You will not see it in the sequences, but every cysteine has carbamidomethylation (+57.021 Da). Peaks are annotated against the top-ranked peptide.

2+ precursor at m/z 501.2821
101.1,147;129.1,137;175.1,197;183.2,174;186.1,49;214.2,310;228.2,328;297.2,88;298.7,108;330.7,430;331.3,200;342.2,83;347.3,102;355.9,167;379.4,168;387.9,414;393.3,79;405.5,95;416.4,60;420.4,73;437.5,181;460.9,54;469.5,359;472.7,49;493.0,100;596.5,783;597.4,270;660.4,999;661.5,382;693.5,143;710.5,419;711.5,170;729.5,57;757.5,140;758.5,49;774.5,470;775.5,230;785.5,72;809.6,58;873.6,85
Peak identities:
ion	m/z
y1	175.1
y3	416.4
y5	660.4
y5++	330.7
y6	774.5
y6++	387.9
y7	873.6
y7++	437.5
y8++	472.7
b2	129.1
b3	228.2
b4	342.2
y6-NH3	757.5
b8-H2O	809.6
a2	101.1
y5 M+1	661.5
y6-NH3 M+1	758.5
y6 M+1	775.5
Hits:
  GAVNPM[+15.9949]LKR (0.99)
Modified residues: oxidation on M6
Calculated monoisotopic mass: 1000.5488 Da
Precursor mass error: +0.9 ppm
Share of listed intensity explained: 52%
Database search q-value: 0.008
From protein: Myosin H (TGME49_243250, A0A125YQD4)
Protein positions: 1239-1247
Neutral mass: 1000.550 Da

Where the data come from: The origin of the sample is Toxoplasma gondii. Enzymatic digestion was performed using trypsin. Instrument used: Orbitrap Eclipse. Fragments were measured at unit resolution, so match them within 0.5 m/z.